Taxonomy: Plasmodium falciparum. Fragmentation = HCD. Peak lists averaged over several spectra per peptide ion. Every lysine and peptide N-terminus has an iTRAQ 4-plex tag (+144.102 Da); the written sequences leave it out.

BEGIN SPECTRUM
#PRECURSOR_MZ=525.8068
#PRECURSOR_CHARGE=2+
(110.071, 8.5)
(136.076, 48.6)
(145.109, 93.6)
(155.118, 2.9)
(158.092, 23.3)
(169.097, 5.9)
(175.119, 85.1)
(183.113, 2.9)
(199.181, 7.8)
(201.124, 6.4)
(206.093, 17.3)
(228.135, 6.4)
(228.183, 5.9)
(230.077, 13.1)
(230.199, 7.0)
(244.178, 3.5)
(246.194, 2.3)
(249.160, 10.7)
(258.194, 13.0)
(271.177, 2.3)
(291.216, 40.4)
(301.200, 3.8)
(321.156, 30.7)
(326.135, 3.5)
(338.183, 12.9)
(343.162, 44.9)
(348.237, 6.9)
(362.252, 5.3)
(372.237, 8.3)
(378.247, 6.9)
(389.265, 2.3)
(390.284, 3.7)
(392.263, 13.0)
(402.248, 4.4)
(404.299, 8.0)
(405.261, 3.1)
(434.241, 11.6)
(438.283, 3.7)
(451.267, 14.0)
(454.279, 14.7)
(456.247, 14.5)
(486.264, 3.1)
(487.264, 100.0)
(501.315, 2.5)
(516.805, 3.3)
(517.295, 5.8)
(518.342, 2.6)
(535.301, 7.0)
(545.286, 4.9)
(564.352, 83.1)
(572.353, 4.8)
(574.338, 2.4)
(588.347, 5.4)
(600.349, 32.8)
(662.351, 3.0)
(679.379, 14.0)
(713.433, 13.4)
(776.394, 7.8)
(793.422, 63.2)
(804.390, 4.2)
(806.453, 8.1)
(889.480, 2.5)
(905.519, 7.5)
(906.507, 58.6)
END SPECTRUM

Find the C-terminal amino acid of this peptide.
R (arginine).

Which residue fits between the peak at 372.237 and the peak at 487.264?
The spacing comes out at 115.027. That corresponds to aspartate (D), residue mass 115.027.

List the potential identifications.
INDILYR
Certainty: 0.99

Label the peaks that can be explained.
immonium Y at 136.076, tag ion at 145.109, y1-NH3 at 158.092, y1 at 175.119, internal ND at 230.077, a1 at 230.199, b1 at 258.194, y2-NH3 at 321.156, y2 at 338.183, internal NDI at 343.162, b2 at 372.237, y3-NH3 at 434.241, y3 at 451.267, internal NDIL at 456.247, b3 at 487.264, parent-H2O^2 at 516.805, parent-NH3^2 at 517.295, y4 at 564.352, a4 at 572.353, b4 at 600.349, y5-NH3 at 662.351, y5 at 679.379, b5 at 713.433, y6-NH3 at 776.394, y6 at 793.422

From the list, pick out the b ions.
b1, b2, b3, b4 and b5.